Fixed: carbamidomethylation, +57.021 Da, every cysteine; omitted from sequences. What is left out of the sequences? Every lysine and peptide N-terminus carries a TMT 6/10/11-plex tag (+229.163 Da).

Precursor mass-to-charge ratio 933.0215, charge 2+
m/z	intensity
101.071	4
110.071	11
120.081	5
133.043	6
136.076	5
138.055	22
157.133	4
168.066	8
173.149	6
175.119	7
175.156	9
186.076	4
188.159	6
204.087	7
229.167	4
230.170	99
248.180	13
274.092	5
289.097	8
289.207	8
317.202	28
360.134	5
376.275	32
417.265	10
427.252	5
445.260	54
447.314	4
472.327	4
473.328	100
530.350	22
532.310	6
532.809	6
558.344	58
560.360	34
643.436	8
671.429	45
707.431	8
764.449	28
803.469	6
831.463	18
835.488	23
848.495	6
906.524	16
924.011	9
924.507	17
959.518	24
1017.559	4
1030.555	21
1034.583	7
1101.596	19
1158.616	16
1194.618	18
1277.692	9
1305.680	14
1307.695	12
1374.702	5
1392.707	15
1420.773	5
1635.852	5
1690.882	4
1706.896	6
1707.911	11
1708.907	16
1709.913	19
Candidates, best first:
1) SQLICQAAGFSPK: 0.99
Molecular formula: C77[13C]8H139N19[15N]2O23S; Monoisotopic mass: 1864.0282 Da; Error: +0.1 ppm; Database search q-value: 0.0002; Observed mass: 1864.028 Da; Order not fixed by the main ion series: none
Assignments: 376.275 y1; 473.328 y2; 560.360 y3; 707.431 y4; 764.449 y5; 835.488 y6; 906.524 y7; 1034.583 y8; 1194.618 y9; 1307.695 y10; 1420.773 y11; 317.202 b1; 445.260 b2; 558.344 b3; 671.429 b4; 831.463 b5; 959.518 b6; 1030.555 b7; 1101.596 b8; 1158.616 b9; 1305.680 b10; 1392.707 b11; 1017.559 y8-NH3; 427.252 b2-H2O; 1374.702 b11-H2O; 289.207 a1; 417.265 a2; 530.350 a3; 643.436 a4; 803.469 a5; 1277.692 a10; 924.011 precursor-H2O 2+; 924.507 precursor-NH3 2+; 289.097 internal CQ; 360.134 internal CQA; 101.071 Q immonium; 120.081 F immonium; 133.043 C(cam) immonium; 230.170 tag ion

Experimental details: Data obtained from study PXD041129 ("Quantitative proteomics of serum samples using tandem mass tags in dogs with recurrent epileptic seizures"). Species of origin: Canis lupus. The digesting enzyme was trypsin. Data acquired on Q Exactive.